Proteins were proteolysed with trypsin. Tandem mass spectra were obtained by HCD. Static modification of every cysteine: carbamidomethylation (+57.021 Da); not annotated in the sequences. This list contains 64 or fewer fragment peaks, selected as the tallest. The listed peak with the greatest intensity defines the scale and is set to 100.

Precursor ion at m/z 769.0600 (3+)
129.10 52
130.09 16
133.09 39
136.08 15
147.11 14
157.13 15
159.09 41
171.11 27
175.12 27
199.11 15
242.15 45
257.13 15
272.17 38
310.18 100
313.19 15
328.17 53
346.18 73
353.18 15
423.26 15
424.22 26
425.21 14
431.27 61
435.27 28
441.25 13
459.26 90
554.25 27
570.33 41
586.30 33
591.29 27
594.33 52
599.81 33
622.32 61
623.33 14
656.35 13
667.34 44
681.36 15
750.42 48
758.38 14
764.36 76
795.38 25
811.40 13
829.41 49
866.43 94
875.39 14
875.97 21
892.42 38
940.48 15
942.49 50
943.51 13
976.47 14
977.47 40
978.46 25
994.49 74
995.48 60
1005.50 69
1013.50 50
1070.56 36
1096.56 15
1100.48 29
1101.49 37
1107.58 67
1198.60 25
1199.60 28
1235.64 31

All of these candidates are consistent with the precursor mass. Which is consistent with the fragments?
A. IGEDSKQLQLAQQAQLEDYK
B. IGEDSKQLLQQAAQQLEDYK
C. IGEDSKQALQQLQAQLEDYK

IGEDSKQALQQLQAQLEDYK, labeled C.

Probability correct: 0.90
Ion assignments:
310.18 y2+
866.43 y7+
994.49 y8+
1107.58 y9+
328.17 int(QAQ)
129.10 y1-H2O+
942.49 b9+
829.41 b8+
667.34 y5+
977.47 y8-NH3+
1070.56 b10+
599.81 b11++
1235.64 y10+
1199.60 b11+ M+1
591.29 b11-NH3++
554.25 y4+
171.11 b2+
1198.60 b11+
795.38 y6+
130.09 y1-NH3+
1096.56 y19++
136.08 Y immonium
313.19 int(QAL)
147.11 y1+
425.21 y3+
758.38 b7+
976.47 y8-H2O+
811.40 b8-H2O+
441.25 int(QALQ)
656.35 b12++